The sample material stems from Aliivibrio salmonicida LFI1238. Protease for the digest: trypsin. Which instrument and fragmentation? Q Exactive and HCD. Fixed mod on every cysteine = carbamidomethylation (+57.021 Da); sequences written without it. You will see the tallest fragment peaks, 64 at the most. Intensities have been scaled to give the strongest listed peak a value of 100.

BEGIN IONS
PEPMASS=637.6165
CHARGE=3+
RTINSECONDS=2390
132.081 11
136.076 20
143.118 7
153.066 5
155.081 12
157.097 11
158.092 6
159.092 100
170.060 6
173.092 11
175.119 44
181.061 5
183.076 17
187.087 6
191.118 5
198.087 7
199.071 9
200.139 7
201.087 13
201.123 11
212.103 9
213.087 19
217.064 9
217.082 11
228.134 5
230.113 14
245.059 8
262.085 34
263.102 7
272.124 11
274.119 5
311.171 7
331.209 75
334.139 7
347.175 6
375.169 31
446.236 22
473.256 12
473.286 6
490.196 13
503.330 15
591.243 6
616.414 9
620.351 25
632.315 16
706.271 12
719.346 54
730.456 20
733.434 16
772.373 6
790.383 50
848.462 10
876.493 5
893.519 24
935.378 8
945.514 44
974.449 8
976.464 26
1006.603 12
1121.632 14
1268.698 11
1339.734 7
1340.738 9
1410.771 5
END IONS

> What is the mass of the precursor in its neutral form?
M = (m/z − 1.00728) × 3 = 1909.828 Da.

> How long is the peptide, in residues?
Length: 16 residues.

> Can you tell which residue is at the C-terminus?
R, that is, arginine.

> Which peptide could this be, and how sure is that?
#1 M[Oxidation]NIDTDTQWASWDGVR [almost certain, 99%]

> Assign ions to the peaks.
y1-NH3 158.092 | W immonium 159.092 | y1 175.119 | b2-CH4SO 198.087 | DT-H2O internal 199.071 | NI-CO internal 200.139 | TQ-H2O internal 212.103 | DT internal 217.082 | NI internal 228.134 | TQ internal 230.113 | b2-NH3 245.059 | b2 262.085 | SW internal 274.119 | b3-CH4SO 311.171 | y3 331.209 | a3 347.175 | b3 375.169 | y4 446.236 | b4 490.196 | b5 591.243 | y5 632.315 | b6 706.271 | y6 719.346 | y7-H2O 772.373 | y7 790.383 | b8 935.378 | y8 976.464
Likely also present: VGDTQAAFDIYNLSLKR/3 at m/z 637.67, with b2 157.097 | b3 272.124 | y4 503.330 | y5 616.414 | y6 730.456 | y7 893.519 | y8 1006.603 | y9 1121.632 | y10 1268.698 | y11 1339.734 | y12 1410.771